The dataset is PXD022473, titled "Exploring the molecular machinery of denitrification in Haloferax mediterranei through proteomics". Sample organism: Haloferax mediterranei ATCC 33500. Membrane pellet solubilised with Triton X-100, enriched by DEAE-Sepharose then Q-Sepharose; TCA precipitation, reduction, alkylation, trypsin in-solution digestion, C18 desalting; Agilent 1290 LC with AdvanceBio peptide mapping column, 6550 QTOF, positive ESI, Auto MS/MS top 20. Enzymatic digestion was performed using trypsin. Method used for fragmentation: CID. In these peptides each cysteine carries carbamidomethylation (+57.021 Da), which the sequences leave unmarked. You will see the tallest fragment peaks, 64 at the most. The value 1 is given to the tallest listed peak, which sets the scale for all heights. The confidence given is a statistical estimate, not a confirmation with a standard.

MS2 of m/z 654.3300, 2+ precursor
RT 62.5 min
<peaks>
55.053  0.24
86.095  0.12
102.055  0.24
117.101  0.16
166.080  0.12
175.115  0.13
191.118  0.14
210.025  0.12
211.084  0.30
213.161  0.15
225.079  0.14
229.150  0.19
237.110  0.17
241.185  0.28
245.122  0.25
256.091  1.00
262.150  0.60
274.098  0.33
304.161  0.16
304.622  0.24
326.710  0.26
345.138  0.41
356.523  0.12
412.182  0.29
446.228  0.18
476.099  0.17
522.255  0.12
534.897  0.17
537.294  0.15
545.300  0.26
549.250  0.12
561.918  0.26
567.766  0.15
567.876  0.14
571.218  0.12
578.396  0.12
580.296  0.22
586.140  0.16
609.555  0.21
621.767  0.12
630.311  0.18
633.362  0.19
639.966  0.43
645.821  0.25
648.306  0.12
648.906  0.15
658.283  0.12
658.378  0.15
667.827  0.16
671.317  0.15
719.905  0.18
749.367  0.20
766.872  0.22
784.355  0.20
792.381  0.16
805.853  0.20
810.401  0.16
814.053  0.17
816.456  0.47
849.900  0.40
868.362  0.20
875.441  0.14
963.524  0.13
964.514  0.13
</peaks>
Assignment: DTGAFGTLVVDGR - 0.90
Modified residues: none; Elemental formula: C56H90N16O20; Error: -4.8 ppm; Bond coverage: 7 of 12; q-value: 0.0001; Protein match: 2,3-bisphosphoglycerate-independent phosphoglycerate mutase (gpm, I3R7K1); Neutral mass: 1306.645 Da
Ion assignments:
86.095 imm L/I
175.115 y1
256.091 b3-H2O
274.098 b3
345.138 b4
446.228 y4
537.294 y11-H2O^2
545.300 y5
645.821 precursor-NH3^2
658.378 y6
816.456 y8
963.524 y9